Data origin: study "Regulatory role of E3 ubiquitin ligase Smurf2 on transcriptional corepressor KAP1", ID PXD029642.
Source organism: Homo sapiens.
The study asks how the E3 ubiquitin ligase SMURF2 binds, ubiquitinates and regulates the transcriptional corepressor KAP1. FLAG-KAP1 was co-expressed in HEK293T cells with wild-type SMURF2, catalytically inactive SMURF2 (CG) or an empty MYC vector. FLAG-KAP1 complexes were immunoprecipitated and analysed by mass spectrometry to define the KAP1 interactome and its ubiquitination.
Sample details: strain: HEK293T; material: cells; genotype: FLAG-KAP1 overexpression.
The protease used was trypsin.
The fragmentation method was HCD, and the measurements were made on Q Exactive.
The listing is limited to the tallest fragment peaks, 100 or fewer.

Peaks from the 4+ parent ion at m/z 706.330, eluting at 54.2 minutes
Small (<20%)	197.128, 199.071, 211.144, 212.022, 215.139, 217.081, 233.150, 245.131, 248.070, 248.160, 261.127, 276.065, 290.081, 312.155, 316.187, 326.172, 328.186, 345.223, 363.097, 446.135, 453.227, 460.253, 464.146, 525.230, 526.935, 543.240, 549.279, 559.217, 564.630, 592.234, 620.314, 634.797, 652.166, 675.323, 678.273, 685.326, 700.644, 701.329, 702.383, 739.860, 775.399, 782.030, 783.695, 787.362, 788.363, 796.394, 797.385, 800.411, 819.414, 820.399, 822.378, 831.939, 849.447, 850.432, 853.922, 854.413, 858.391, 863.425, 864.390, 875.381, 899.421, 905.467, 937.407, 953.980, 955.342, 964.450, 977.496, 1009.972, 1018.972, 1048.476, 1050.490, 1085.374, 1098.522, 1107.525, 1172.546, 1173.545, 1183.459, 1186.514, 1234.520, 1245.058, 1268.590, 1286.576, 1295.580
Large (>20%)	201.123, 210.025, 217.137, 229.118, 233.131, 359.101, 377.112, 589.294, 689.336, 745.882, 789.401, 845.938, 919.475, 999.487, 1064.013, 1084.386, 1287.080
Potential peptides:
- TVYC(+57.02)NVHKHEPLVLFC(+57.02)ESC(+57.02)DTLT: almost certain, 99%
Calculated monoisotopic mass: 2821.2874 Da
Intensity explained: 37%
Bonds covered: 11 of 22
Source protein: Transcription intermediary factor 1-beta (TRIM28, Q13263)
Species: Homo sapiens
Precursor neutral mass: 2821.291 Da
Matched peaks:
- b14^2, 845.938
- b2, 201.123
- b13^2, 789.401
- b15^2, 919.475
- internal C(+57.02)ES-18, 359.101
- b17^2, 1064.013
- internal C(+57.02)ES, 377.112
- b21-17^2, 1287.080
- b16^2, 999.487
- b18^2, 1107.525
- b12^2, 739.860
- b18-18^2, 1098.522
- y2-18, 215.139
- b21-18^2, 1286.576
- b10^2, 634.797
- b10, 1268.590
- internal SC(+57.02)D, 363.097
- y6-18, 678.273
- internal SC(+57.02)DT, 464.146
- b20^2, 1245.058
- b21^2, 1295.580
- y2, 233.150
- y3-18, 316.187